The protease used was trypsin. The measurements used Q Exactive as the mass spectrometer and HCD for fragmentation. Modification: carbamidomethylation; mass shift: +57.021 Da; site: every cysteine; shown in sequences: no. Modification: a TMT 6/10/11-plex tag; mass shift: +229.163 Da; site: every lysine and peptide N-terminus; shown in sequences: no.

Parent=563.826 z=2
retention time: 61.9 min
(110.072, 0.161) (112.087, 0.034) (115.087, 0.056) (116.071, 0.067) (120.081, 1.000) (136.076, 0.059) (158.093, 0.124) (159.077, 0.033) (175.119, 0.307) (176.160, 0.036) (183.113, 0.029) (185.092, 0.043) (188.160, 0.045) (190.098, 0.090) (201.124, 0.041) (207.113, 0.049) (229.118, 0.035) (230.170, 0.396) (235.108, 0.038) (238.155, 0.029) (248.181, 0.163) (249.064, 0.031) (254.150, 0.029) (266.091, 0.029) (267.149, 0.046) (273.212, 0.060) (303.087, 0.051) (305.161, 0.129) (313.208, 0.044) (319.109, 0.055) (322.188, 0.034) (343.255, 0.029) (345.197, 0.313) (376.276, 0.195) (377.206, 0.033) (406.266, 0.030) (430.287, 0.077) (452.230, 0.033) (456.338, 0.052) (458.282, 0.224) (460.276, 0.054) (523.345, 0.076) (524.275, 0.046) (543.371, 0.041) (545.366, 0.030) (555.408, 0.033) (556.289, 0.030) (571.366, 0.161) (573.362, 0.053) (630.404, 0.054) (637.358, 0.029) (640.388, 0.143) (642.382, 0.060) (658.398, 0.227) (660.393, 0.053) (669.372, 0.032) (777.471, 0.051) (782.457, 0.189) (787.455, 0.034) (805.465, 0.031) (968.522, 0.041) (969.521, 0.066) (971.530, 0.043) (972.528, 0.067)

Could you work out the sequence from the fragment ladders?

For the precursor at m/z 563.826 in charge state 2+, the neutral mass is 1125.637 Da.

y ladder (C-terminus first), start = water + proton (19.018):
y1 175.119: +156.101 = R
y2 322.188: +147.069 = F
y4 556.289: +234.101 = a gap that could be A + Y, or F + S, or H + P
y5 669.372: +113.083 = L/I
y6 782.457: +113.085 = L/I
How far from the last y ion to MH+? 344.19 = D with the terminal +229.16

Starting from a proton (1.007), the b series reads from the N-terminus:
b1 345.197: +344.190 = D with the terminal +229.16
b2 458.282: +113.085 = L/I
b3 571.366: +113.084 = L/I
b4 658.398: +87.032 = S
b5 805.465: +147.067 = F
Mass difference, last b ion to MH+ minus H2O: 303.17 = a gap that could be F + R

DILSFFR, calculated mass 1125.639 Da, is the peptide that was matched. Telling L from I takes more than these masses.

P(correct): 0.99
Interpreted peaks: 120.081 Imm-F, 230.170 whole tag, 345.197 b1, 175.119 y1, 658.398 b4, 458.282 b2, 782.457 y6, 571.366 b3, 640.388 b4-H2O, 305.161 y2-NH3, 158.093 y1-NH3, 430.287 a2, 630.404 a4, 777.471 a5, 207.113 internal-SF-CO, 201.124 internal-LS, 543.371 a3, 235.108 internal-SF, 787.455 b5-H2O, 322.188 y2, 112.087 Imm-R-NH3, 452.230 y3-NH3, 669.372 y5, 805.465 b5, 556.289 y4, 183.113 internal-LS-H2O